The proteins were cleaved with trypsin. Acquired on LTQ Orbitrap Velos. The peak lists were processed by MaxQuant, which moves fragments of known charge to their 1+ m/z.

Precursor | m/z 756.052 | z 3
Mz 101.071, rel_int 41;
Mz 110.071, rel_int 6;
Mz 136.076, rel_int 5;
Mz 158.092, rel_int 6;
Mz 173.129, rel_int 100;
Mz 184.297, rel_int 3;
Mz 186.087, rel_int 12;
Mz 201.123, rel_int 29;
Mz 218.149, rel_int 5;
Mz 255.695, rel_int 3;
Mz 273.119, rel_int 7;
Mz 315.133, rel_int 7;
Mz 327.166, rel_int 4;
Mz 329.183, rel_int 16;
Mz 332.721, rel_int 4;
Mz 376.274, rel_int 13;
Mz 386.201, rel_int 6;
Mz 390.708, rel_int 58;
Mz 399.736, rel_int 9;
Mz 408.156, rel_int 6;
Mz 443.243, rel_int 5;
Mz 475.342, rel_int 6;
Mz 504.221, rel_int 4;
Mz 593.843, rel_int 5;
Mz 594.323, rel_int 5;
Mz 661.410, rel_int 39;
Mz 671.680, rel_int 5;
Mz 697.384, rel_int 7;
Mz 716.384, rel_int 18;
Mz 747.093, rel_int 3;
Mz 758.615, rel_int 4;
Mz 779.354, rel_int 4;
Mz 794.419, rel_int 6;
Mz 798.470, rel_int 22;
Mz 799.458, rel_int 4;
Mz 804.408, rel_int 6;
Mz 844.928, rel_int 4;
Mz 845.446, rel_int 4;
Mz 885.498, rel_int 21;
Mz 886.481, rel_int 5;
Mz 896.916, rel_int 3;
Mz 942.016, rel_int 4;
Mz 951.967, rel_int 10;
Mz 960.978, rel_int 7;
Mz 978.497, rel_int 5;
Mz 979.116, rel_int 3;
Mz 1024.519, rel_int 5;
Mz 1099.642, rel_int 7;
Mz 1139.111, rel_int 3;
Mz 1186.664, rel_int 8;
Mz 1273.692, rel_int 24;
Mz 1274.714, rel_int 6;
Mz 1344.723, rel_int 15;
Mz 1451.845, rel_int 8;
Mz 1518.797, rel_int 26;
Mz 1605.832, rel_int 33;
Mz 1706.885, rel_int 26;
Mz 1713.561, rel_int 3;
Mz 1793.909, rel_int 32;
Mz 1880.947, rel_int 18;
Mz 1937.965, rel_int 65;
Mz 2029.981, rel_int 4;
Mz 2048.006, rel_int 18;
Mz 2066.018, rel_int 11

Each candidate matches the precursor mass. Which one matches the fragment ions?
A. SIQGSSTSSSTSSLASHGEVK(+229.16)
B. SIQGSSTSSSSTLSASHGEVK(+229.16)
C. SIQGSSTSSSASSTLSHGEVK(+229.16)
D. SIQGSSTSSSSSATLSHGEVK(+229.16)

C.

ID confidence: 0.99
Matched peaks: Q immonium (101.071); H immonium (110.071); int. QG-CO (158.092); a2+ (173.129); int. QG (186.087); b2+ (201.123); int. QGS (273.119); b3+ (329.183); y1+ (376.274); b4+ (386.201); y5++ (399.736); y2+ (475.342); y9++ (593.843); y4+ (661.410); y12++ (716.384); y14-H2O++ (794.419); y5+ (798.470); y15-H2O++ (844.928); y6+ (885.498); y18-NH3++ (960.978); y19-H2O++ (1024.519); y8+ (1099.642); y9+ (1186.664); y10+ (1273.692); y11+ (1344.723); y13+ (1518.797); y14+ (1605.832); y15+ (1706.885); y16+ (1793.909); y17+ (1880.947); y18+ (1937.965); y19-H2O+ (2048.006); y19+ (2066.018)